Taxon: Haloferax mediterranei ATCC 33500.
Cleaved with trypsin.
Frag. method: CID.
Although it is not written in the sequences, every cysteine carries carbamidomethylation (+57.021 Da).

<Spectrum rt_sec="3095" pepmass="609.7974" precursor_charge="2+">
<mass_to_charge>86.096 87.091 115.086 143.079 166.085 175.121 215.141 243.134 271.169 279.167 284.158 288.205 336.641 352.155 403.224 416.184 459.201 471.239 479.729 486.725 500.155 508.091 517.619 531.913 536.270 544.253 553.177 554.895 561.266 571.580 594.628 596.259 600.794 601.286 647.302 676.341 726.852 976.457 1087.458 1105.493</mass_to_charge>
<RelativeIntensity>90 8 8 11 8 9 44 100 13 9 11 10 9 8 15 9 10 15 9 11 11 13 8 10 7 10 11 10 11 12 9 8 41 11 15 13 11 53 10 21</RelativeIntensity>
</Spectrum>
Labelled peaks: 175.121 is y1+, 288.205 is y2+, 403.224 is y3+, 647.302 is y5+, 976.457 is y8+, 1105.493 is y9+, 243.134 is b2+, 459.201 is b4+, 479.729 is y8-H2O++, 544.253 is y9-H2O++, 215.141 is a2+, 600.794 is prec-H2O++, 601.286 is prec-NH3++, 86.096 is immonium L/I
Sequence: IETDLEDDLR
Chance of being right: 0.99
Could also be: none
Modified residues: none | Elemental formula: C50H83N13O22 | Mass error: +2.2 ppm | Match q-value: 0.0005 | Protein: Diphosphomevalonate decarboxylase (dmd, I3R4N4) | Protein's organism: Haloferax mediterranei | Stretches of unproven order: T3-D4, E6-D7